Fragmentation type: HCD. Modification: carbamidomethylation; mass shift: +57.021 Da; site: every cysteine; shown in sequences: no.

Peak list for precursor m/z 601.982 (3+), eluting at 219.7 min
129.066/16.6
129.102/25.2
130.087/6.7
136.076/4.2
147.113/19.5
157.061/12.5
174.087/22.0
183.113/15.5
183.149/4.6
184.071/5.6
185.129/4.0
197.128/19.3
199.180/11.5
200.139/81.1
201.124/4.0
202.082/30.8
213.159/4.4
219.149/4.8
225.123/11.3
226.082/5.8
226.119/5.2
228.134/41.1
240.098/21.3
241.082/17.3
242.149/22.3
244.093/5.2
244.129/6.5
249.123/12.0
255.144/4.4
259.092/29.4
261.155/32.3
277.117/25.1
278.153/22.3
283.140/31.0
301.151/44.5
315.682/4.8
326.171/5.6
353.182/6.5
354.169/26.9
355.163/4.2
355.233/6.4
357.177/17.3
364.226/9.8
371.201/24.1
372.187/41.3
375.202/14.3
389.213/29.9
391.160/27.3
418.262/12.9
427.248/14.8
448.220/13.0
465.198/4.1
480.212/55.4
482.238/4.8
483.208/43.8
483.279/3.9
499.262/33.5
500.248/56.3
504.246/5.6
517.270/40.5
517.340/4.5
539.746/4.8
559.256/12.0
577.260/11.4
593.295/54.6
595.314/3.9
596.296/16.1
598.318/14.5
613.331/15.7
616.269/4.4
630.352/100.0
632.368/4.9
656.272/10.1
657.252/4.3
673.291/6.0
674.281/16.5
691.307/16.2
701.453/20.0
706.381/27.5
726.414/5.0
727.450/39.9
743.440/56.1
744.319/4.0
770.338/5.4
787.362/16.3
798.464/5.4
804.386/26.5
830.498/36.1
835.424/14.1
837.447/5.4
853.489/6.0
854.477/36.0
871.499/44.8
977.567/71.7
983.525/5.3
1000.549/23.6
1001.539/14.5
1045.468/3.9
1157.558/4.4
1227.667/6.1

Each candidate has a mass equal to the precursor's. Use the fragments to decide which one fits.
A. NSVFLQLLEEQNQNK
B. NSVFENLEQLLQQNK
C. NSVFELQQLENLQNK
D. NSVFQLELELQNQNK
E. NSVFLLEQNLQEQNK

Result: B, NSVFENLEQLLQQNK. Match counts for b and y ions: 6 for A, 16 for B, 8 for C, 6 for D and 6 for E.

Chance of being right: 99%
Fragment ions: y1-H2O = 129.102, y1-NH3 = 130.087, y1 = 147.113, a2 = 174.087, b2-H2O = 184.071, internal NL-CO = 200.139, b2 = 202.082, internal EN-H2O = 226.082, internal NL = 228.134, internal QL = 242.149, internal EN = 244.093, y2-NH3 = 244.129, internal FE-CO = 249.123, y2 = 261.155, internal FE = 277.117, b3-H2O = 283.140, b3 = 301.151, y5(2+) = 315.682, internal QLL = 355.233, internal ENL = 357.177, y3-H2O = 371.201, y3-NH3 = 372.187, y3 = 389.213, internal FEN = 391.160, b4 = 448.220, y4-H2O = 499.262, y4-NH3 = 500.248, internal FENL = 504.246, y4 = 517.270, b5-H2O = 559.256, b5 = 577.260, precursor-NH3(3+) = 596.296, y5-NH3 = 613.331, y5 = 630.352, b6-H2O = 673.291, b6-NH3 = 674.281, b6 = 691.307, y6-NH3 = 726.414, y6 = 743.440, b7-NH3 = 787.362, b7 = 804.386, y7-NH3 = 854.477, y7 = 871.499, y8-NH3 = 983.525, y8 = 1000.549, b10-NH3 = 1157.558, y10 = 1227.667